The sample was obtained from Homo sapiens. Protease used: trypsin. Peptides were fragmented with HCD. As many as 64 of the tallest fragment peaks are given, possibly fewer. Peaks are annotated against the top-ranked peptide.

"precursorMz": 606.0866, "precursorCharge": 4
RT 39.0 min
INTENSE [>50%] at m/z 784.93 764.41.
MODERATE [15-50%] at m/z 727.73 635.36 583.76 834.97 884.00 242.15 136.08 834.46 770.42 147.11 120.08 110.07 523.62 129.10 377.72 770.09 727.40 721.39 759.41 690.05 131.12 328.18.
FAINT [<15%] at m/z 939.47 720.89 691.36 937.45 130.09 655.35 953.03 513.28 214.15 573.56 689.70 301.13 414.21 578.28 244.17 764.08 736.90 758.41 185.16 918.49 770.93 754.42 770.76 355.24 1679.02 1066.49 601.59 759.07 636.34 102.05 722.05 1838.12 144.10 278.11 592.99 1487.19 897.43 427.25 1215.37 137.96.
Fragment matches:
- E immonium, 102.05
- H immonium, 110.07
- y1-H2O, 129.10
- y1-NH3, 130.09
- Y immonium, 136.08
- y1, 147.11
- a2, 214.15
- b2, 242.15
- int YH, 301.13
- b5²⁺, 328.18
- b3, 355.24
- b6²⁺, 377.72
- int LYH, 414.21
- b7²⁺, 427.25
- int LYHV, 513.28
- y14³⁺, 523.62
- precursor-H2O⁴⁺, 601.59
- y17³⁺, 635.36
- b5, 655.35
- y18³⁺, 689.70
- y19³⁺, 727.40
- y19³⁺+i, 727.73
- b6, 754.42
- b20³⁺, 759.07
- b20³⁺+i, 759.41
- y20³⁺, 770.09
- y14²⁺, 784.93
- y15²⁺, 834.46
- y15²⁺+i, 834.97
- y16²⁺, 884.00
Peptide candidates: {"LQLYHVVPSAEELRRQAGLNK": 0.90}
Modifications: none
Precursor mass error: -4.8 ppm
Cleavages seen: 8 of 20
Species: Homo sapiens